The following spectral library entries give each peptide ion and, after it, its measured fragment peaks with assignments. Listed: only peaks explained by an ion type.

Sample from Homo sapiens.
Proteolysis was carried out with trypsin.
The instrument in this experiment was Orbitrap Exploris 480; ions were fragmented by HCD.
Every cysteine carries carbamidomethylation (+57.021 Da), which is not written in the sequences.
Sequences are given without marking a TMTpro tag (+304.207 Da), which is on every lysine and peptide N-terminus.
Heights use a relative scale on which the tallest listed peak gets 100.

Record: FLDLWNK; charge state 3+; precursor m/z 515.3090
- 120.081   5 F immonium
- 159.092   100 W immonium
- 229.118   1 int(LD)
- 305.214   13 tag ion
- 367.711   2 y3-NH3(2+)
- 424.288   4 a1
- 451.320   20 y1
- 452.283   20 b1
- 537.372   1 a2
- 548.337   6 y2-NH3
- 565.363   36 b2
- 680.393   69 b3
- 734.417   1 y3-NH3
- 751.441   3 y3
- 765.483   5 a4
- 793.478   11 b4
Confidence: strong, 95%

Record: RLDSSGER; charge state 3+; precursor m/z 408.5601
- 112.087   32 R-NH3 immonium
- 158.092   32 y1-NH3
- 175.119   100 y1
- 305.214   35 tag ion
- 345.217   19 b3(2+)
- 361.183   13 y3
- 448.215   16 y4
- 535.247   52 y5
- 650.274   26 y6
- 763.357   30 y7
Confidence: very strong, 99%

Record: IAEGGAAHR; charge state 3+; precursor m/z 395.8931
- 110.071   29 H immonium
- 112.087   10 R-NH3 immonium
- 156.592   10 y2(2+)
- 158.092   18 y1-NH3
- 175.119   100 y1
- 192.111   18 y3(2+)
- 201.087   7 int(AE)
- 209.103   7 int(AH)
- 227.630   9 y4(2+)
- 256.140   7 y5(2+)
- 295.151   10 y2-NH3
- 305.214   31 tag ion
- 312.178   19 y2
- 366.188   8 y3-NH3
- 383.215   27 y3
- 390.304   31 a1
- 418.298   84 b1
- 454.252   13 y4
- 461.341   7 a2
- 489.335   67 b2
- 511.274   14 y5
- 568.295   41 y6
- 618.379   10 b3
- 679.327   9 y7-H2O
- 697.338   8 y7
- 732.421   7 b5
Confidence: very strong, 99%